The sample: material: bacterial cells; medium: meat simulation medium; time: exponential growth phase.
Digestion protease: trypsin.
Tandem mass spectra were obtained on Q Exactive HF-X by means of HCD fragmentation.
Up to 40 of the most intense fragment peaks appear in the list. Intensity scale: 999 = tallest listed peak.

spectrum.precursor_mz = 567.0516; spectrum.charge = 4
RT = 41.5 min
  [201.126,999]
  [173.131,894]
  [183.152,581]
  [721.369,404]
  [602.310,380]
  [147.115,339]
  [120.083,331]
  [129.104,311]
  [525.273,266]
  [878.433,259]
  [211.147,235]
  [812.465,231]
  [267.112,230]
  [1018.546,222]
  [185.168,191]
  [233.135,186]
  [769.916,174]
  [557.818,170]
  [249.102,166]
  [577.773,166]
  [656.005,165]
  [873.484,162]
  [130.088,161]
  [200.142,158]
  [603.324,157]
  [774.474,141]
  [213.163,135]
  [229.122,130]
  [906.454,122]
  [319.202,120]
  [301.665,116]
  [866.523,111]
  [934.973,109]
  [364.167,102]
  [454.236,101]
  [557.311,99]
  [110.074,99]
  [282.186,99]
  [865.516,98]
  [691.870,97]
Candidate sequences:
- SLVPIAQDPHEHEPLPADTAK, 0.90
Modified residues: none
Precursor mass error: +14.8 ppm
Intensity explained: 69%
Backbone bonds with an ion: 9 of 20
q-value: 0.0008
Taxon: Brochothrix thermosphacta
Labelled peaks:
ion	m/z
b2	201.126
a2	173.131
int(PI-CO)	183.152
y13²⁺	721.369
y1	147.115
y1-H2O	129.104
int(PIAQD)	525.273
y16²⁺	878.433
int(PI)	211.147
y8	812.465
int(HE)	267.112
int(LV-CO)	185.168
int(HE-H2O)	249.102
y18³⁺	656.005
y1-NH3	130.088
y2-H2O	200.142
int(LV)	213.163
y3	319.202
y6²⁺	301.665
y17²⁺	934.973
int(PHE)	364.167
imm(H)	110.074
b3-H2O	282.186